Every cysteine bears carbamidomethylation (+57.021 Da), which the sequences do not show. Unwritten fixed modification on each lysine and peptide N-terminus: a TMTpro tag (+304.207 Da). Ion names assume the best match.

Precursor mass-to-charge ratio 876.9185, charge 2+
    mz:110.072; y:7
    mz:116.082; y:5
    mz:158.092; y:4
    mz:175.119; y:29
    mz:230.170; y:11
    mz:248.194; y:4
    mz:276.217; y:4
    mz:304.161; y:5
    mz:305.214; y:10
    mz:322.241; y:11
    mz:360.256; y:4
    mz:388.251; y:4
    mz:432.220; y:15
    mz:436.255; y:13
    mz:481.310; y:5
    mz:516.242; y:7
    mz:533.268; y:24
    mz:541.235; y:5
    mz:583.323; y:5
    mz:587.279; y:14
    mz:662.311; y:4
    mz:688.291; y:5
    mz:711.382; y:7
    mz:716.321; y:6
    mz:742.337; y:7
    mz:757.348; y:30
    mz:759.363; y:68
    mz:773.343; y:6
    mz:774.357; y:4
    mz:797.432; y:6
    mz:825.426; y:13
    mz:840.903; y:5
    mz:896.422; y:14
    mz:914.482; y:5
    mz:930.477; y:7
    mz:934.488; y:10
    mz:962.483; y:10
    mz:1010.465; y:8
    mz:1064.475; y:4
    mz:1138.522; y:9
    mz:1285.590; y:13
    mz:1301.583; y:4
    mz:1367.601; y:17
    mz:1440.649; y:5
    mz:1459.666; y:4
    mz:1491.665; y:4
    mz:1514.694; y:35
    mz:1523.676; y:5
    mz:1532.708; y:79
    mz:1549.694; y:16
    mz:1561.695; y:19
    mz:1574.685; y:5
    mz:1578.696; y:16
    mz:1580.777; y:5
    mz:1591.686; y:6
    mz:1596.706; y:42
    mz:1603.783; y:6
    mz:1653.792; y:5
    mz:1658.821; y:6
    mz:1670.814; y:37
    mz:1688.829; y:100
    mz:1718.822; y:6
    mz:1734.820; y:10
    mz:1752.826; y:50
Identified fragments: none
First choice: none found

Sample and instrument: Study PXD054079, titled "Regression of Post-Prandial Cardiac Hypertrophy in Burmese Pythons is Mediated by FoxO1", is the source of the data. The specimen is from Python bivittatus. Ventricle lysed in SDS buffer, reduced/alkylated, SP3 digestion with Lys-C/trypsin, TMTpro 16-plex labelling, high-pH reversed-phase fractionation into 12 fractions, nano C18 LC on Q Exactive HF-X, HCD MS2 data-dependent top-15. Conditions of this sample: material: heart ventricle tissue; mixed: pooled feeding timepoints (TMT multiplex). The sample was digested using trypsin. The measurements were made on Q Exactive HF-X. Multiply charged fragments may be listed at their singly charged m/z, since the data were charge-deconvoluted.